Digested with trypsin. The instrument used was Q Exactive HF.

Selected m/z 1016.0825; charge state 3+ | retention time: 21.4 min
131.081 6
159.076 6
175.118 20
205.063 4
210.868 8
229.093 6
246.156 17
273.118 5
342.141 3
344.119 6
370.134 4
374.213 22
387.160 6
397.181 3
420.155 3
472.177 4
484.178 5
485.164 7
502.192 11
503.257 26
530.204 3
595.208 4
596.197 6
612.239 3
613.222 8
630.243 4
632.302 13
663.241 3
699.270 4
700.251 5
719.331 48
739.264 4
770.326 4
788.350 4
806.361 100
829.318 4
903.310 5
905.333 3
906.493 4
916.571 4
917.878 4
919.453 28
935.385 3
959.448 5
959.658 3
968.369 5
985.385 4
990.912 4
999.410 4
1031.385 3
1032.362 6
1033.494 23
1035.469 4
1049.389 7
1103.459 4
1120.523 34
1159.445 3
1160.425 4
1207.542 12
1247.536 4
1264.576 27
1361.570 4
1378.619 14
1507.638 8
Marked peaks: a2 131.08 | b2 159.08 | y1 175.12 | int(GM(ox)) 205.06 | int(NN) 229.09 | y2 246.16 | b3 273.12 | int(NND) 344.12 | b4-NH3 370.13 | y3 374.21 | b4 387.16 | int(QSGM(ox)) 420.16 | int(NNDQ) 472.18 | b5-H2O 484.18 | b5-NH3 485.16 | b5 502.19 | y4 503.26 | b6-H2O 612.24 | b6-NH3 613.22 | b6 630.24 | y5 632.30 | b7-H2O 699.27 | b7-NH3 700.25 | y6 719.33 | y7-H2O 788.35 | y7 806.36 | b9-H2O 903.31 | y8 919.45 | y18++ 935.39 | y20-NH3++ 990.91 | y20++ 999.41 | b11-H2O 1031.39 | b11-NH3 1032.36 | y9 1033.49 | b11 1049.39 | y10 1120.52 | b13-H2O 1159.45 | b13-NH3 1160.43 | y11 1207.54 | y12-NH3 1247.54 | y12 1264.58 | y13-NH3 1361.57 | y13 1378.62 | y14 1507.64
Match: SANNDQSGM(ox)GAGAGTGM(ox)ENGSSNLSSEEQAR (prob. 99%)
Calculated mass: 3045.2272 Da
Matched intensity: 87%
Bond coverage: 21 of 30
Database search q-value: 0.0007
Stretches of unproven order: S1-A2, S7-A11, G12-A13, G14-M17